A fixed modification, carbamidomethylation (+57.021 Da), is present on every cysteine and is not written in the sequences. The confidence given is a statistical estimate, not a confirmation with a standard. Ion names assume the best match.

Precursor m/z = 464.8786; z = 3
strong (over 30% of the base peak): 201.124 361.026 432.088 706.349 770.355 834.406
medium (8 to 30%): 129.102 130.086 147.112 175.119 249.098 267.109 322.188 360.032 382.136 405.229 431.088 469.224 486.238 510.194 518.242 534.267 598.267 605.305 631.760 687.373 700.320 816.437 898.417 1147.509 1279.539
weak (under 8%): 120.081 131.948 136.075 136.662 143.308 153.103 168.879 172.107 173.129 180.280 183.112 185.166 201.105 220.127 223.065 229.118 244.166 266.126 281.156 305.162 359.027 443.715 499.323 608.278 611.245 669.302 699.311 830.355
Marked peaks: y_1 +R = 175.12 | y_2 +F = 322.19 | y_3 +M[Oxidation] = 469.22 | y_4 +E = 598.27 | y_5 +A = 669.30 | y_6 +T = 770.36 | y_7 +Q = 898.42 | y_8^2 +H = 518.24 | y_10 +DE = 1279.54 | b_2 +LD = 229.12 | y_2-NH3 = 305.16 | y_3-CH4SO = 405.23 | y_4-CH4SO = 534.27 | y_5-CH4SO = 605.31 | y_6-CH4SO = 706.35 | y_8-CH4SO^2 = 486.24 | y_10-NH3^2 = 631.76 | a_2 = 201.12 | int. DEH = 382.14 | int. DEHQ = 510.19 | immonium F = 120.08
Candidate: LDEHQTAEM[Oxidation]FR, high
Modified residues: oxidation on M9
Elemental formula: C58H89N17O21S
Mass error: +0.0 ppm
Matched intensity: 46%
Observed mass: 1391.614 Da

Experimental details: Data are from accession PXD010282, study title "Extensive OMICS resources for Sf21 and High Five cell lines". Species in the dataset: Spodoptera frugiperda and Trichoplusia ni. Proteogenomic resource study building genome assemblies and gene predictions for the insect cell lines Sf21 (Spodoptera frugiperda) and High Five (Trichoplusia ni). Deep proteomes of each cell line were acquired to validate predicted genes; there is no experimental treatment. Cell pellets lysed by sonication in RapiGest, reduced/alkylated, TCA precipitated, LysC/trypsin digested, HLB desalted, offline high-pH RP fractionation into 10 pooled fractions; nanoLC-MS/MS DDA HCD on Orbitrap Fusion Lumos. Recorded for this sample: strain: High Five; material: cells; extract: tryptic peptides, high pH reversed-phase prefractionated; method: MaxQuant Andromeda peak list, HCD FTMS. Proteins were digested with trypsin. Fragment m/z values are singly charged equivalents where a charge could be assigned, and as recorded otherwise.